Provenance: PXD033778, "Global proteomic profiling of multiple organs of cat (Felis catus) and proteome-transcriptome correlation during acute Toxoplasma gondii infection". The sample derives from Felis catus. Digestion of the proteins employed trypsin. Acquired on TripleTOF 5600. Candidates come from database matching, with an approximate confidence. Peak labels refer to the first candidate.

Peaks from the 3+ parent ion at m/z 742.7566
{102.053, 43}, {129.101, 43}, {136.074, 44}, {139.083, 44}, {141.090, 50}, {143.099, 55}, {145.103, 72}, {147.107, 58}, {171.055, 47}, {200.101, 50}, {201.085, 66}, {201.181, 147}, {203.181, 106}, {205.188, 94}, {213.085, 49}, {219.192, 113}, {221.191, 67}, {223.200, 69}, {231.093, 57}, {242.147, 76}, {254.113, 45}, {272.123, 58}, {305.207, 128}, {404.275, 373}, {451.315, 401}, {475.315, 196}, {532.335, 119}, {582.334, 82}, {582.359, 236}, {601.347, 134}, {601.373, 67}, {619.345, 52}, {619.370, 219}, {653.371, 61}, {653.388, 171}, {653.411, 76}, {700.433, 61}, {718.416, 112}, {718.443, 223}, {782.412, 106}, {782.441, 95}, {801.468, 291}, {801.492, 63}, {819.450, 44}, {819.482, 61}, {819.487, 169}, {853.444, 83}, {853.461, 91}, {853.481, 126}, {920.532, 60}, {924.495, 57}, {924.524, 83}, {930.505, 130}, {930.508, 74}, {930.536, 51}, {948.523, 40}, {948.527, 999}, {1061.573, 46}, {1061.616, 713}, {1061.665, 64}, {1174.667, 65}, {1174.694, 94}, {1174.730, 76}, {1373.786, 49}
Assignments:
200.101,QA internal
201.085,AE internal
242.147,IQ internal
254.113,AAE-H2O internal
272.123,AAE internal
404.275,b1
451.315,y1
475.315,b2
532.335,b3
582.359,y2
619.370,b4
653.388,y3
700.433,b5-H2O
718.443,b5
782.441,y4
801.468,b6-H2O
819.487,b6
853.481,y5
920.532,a7
924.524,y6
930.508,b7-H2O
948.527,b7
1061.616,b8
1174.694,b9
1373.786,b11
Possible identities:
1. [iTRAQ8plex]-VAGSVTELIQAAEAMK[iTRAQ8plex] [0.99]
Molecular formula: C83[13C]14H168N24[15N]2O30S; Mass error: -3.2 ppm; Cleavages seen: 15 of 15; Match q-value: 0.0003; Source protein: Talin 1 (TLN1, A0ABI7X3Y4); Observed mass: 2225.248 Da; Stretches of unproven order: none